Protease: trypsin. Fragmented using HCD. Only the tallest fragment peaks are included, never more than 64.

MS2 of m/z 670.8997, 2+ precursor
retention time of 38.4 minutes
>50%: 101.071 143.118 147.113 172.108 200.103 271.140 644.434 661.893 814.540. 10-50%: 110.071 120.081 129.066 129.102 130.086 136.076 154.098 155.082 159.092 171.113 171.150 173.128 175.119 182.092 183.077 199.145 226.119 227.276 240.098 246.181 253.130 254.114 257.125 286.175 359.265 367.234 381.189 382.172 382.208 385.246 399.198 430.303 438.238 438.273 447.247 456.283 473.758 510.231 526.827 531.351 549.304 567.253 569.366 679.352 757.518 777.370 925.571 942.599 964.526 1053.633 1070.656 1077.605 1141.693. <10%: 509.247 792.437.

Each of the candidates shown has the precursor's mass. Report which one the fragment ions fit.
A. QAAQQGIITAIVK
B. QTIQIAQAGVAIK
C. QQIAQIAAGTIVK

Answer: A, QAAQQGIITAIVK.

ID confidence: 99%
Peak labels: {"y1": 147.113, "y2": 246.181, "y3": 359.265, "y4": 430.303, "y5": 531.351, "y6": 644.434, "y7": 757.518, "y8": 814.540, "y9": 942.599, "y10": 1070.656, "y11": 1141.693, "b2": 200.103, "b3": 271.140, "b4": 399.198, "y1-H2O": 129.102, "y1-NH3": 130.086, "y9-NH3": 925.571, "y10-NH3": 1053.633, "y10-H2O²⁺": 526.827, "b2-H2O": 182.092, "b2-NH3": 183.077, "b3-H2O": 253.130, "b3-NH3": 254.114, "b4-H2O": 381.189, "b4-NH3": 382.172, "b5-H2O": 509.247, "b5-NH3": 510.231, "b6-NH3": 567.253, "b7-H2O": 679.352, "b8-H2O": 792.437, "b10-H2O": 964.526, "b11-H2O": 1077.605, "a1": 101.071, "a2": 172.108, "p-H2O²⁺": 661.893, "int(GI-CO)": 143.118, "int(GI)": 171.113, "int(QQ)": 257.125, "int(ITA)": 286.175, "int(GIIT)": 385.246}